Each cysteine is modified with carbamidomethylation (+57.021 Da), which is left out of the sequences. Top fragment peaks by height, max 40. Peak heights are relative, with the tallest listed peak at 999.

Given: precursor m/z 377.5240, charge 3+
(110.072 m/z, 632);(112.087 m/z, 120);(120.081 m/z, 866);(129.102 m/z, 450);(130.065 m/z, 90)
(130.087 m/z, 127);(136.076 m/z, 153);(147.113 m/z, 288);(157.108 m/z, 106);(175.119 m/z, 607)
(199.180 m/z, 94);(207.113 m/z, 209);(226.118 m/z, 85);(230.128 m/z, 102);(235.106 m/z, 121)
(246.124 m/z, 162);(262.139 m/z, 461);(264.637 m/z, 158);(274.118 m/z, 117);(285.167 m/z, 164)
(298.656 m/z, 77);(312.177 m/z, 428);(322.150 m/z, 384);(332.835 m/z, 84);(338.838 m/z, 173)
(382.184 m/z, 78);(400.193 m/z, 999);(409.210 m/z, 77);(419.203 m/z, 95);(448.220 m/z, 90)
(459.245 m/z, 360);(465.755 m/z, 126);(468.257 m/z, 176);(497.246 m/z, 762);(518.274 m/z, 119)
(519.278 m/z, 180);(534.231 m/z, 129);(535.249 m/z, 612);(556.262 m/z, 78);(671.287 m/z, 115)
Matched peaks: {"b3": 400.193, "b4": 497.246, "y4": 535.249, "y2": 262.139, "y1-H2O": 129.102, "y1": 147.113, "b2": 285.167, "y1-NH3": 130.087, "imm R-NH3": 112.087, "y3": 448.220, "b3-H2O": 382.184}
ID: RQDPVSWDK 99%
Elemental formula: C49H75N15O16
Calculated mass: 1129.5516 Da
Mass error: -1.3 ppm
Share of listed intensity explained: 40%
Cleavages seen: 7 of 8
Source protein: Sucrase-isomaltase, intestinal (Mgam, A0A571BF69)
Residues: 1565-1573
Species: Mus musculus
Measured neutral mass: 1129.550 Da
Stretches of unproven order: R1-Q2
Probable co-eluting peptide: DFRDHFHR/3 at m/z 377.18, with y1 175.119, y2 312.177, b3 419.203, y3 459.245, b4 534.231, b5 671.287

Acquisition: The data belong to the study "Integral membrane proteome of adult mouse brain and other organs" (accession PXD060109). The sample analysed here came from Mus musculus. Conditions of this sample: genotype: wild type; material: intestine; extract: integral membrane fraction (carbonate-extracted); time: adult. Proteins were digested with trypsin.